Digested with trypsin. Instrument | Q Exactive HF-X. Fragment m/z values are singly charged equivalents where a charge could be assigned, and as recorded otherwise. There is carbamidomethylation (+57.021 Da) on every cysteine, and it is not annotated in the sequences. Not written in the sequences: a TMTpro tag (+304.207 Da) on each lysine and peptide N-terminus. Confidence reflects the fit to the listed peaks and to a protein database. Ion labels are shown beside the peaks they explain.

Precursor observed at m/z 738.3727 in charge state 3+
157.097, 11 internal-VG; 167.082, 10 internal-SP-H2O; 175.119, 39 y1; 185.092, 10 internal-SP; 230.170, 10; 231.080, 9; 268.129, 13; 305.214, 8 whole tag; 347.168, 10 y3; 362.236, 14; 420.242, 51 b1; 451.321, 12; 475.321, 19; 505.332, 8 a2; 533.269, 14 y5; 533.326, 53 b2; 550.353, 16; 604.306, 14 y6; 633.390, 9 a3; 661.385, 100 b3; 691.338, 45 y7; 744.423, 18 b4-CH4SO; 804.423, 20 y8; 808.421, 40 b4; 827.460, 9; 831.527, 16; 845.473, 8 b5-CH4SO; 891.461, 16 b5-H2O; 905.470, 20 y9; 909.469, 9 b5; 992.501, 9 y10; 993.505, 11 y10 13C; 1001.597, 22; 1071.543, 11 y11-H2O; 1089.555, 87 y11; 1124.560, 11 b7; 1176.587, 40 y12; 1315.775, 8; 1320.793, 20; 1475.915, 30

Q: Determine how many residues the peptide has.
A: 18 residues.

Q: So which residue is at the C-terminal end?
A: Arginine, written R.

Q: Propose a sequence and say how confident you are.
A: DIQM[Oxidation]TQSPSTLSASVGDR
Probability: 0.99
Competing matches: none found